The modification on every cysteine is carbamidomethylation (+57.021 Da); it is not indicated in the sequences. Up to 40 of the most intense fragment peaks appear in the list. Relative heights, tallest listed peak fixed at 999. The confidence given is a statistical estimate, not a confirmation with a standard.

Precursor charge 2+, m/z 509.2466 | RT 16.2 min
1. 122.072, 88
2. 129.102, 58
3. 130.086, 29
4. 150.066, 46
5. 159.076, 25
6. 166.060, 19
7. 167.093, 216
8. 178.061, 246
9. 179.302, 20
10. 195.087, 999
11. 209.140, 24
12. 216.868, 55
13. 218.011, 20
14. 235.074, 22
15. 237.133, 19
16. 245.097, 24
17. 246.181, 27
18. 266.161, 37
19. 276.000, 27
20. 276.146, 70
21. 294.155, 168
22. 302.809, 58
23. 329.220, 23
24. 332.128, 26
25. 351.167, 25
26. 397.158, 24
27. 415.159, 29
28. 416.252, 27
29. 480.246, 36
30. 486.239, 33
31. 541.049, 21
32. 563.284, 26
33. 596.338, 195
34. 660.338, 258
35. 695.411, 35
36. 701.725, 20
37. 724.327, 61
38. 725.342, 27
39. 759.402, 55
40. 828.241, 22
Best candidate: GHVPM[Oxidation]SM[Oxidation]VK (prob. 0.99)
Calculated mass: 1016.4783 Da
Precursor neutral mass: 1016.479 Da
Residues the ladder does not order: G1-H2, P4-M5, S6-M7, V8-K9
Peak identities:
- 129.102: y(1)-H2O
- 130.086: y(1)-NH3
- 167.093: a(2)
- 195.087: b(2)
- 209.140: internal-HV-CO
- 235.074: internal-M[Oxidation]S
- 237.133: internal-HV
- 245.097: internal-PM[Oxidation]
- 246.181: y(2)
- 266.161: a(3)
- 276.146: b(3)-H2O
- 294.155: b(3)
- 329.220: y(3)-CH4SO
- 332.128: internal-PM[Oxidation]S
- 416.252: y(4)-CH4SO
- 480.246: y(4)
- 563.284: y(5)-CH4SO
- 660.338: y(6)-CH4SO
- 724.327: y(6)
- 759.402: y(7)-CH4SO

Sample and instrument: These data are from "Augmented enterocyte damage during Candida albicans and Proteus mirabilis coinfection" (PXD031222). Species listed for the study: Candida albicans and Proteus mirabilis HI4320. The sample: strain: HI4320; medium: KBM cell culture medium; treatment: none (unconditioned medium); time: 5 h. Enzyme used for proteolysis: trypsin. MS instrument: Q Exactive HF.